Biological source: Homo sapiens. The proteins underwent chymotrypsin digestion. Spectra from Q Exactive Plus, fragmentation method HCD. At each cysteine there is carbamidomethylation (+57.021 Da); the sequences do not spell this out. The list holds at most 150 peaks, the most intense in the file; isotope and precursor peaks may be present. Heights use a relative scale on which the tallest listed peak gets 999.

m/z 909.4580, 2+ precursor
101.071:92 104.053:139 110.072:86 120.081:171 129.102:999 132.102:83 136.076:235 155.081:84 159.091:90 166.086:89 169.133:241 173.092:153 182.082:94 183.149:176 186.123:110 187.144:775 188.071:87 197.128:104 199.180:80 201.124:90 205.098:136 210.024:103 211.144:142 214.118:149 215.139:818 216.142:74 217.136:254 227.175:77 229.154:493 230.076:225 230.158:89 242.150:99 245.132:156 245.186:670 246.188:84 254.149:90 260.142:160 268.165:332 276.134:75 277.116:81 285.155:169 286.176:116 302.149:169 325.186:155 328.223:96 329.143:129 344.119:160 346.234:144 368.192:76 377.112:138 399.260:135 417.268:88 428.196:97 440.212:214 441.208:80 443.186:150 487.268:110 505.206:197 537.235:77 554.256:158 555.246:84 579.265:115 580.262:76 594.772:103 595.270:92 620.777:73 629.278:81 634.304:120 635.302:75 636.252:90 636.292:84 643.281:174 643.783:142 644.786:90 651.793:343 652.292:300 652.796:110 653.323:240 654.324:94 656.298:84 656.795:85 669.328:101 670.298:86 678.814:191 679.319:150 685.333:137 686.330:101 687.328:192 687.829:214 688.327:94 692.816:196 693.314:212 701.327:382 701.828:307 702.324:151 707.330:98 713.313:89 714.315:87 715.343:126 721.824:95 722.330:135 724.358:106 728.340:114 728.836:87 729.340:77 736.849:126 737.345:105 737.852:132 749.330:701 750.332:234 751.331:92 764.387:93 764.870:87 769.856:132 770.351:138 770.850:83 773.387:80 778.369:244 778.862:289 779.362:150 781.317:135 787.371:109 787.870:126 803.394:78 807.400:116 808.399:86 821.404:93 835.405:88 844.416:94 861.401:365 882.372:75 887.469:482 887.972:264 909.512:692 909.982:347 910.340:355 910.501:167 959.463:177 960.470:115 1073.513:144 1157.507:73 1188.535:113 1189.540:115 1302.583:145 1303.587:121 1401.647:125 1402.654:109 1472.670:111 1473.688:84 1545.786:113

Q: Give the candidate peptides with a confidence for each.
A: LMKNM[Oxidation]DPLNDNVATLL
Confidence in the match: 99%

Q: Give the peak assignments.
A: {"104.053": "M immonium", "132.102": "y1", "217.136": "a2", "227.175": "y2-H2O", "245.132": "b2", "245.186": "y2", "246.188": "y2 M+1", "268.165": "int(ATL-H2O)", "285.155": "int(NVA)", "286.176": "int(ATL)", "325.186": "int(PLN)", "328.223": "y3-H2O", "329.143": "int(DNV)", "344.119": "int(NDN)", "346.234": "y3", "377.112": "int(NM[Oxidation]D)", "399.260": "y4-H2O", "417.268": "y4", "440.212": "int(DPLN)", "443.186": "int(NDNV)", "487.268": "b4", "505.206": "int(KNM[Oxidation]D)", "554.256": "int(PLNDN)", "594.772": "b10++", "595.270": "b10++ M+1", "634.304": "b5", "643.281": "b11-NH3++", "643.783": "b11-NH3++ M+1", "651.793": "b11++", "652.292": "b11++ M+1", "652.796": "b11++ M+2", "653.323": "int(PLNDNV)", "654.324": "int(PLNDNV) M+1", "685.333": "b6-CH4SO", "686.330": "b6-CH4SO M+1", "692.816": "b12-NH3++", "693.314": "b12-NH3++ M+1", "701.327": "b12++", "701.828": "b12++ M+1", "702.324": "b12++ M+2", "728.340": "b13-NH3++", "728.836": "b13-NH3++ M+1", "729.340": "b13-NH3++ M+2", "736.849": "b13++", "737.345": "b13++ M+1", "737.852": "b13++ M+2", "749.330": "b6", "750.332": "b6 M+1", "751.331": "b6 M+2", "778.369": "b14-H2O++", "778.862": "b14-NH3++", "779.362": "b14-NH3++ M+1", "787.371": "b14++", "787.870": "b14++ M+1", "835.405": "b15-NH3++", "959.463": "b8", "960.470": "b8 M+1", "1073.513": "b9", "1188.535": "b10", "1189.540": "b10 M+1", "1302.583": "b11", "1303.587": "b11 M+1", "1401.647": "b12", "1402.654": "b12 M+1", "1472.670": "b13"}

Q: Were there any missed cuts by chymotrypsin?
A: The count is 3, after L1, L8 and L15.

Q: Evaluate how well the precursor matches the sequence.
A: We calculate m/z 909.4604, so the error is -2.7 ppm.

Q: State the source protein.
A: Myosin-10 (MYH10, P35580), residues 592 to 607.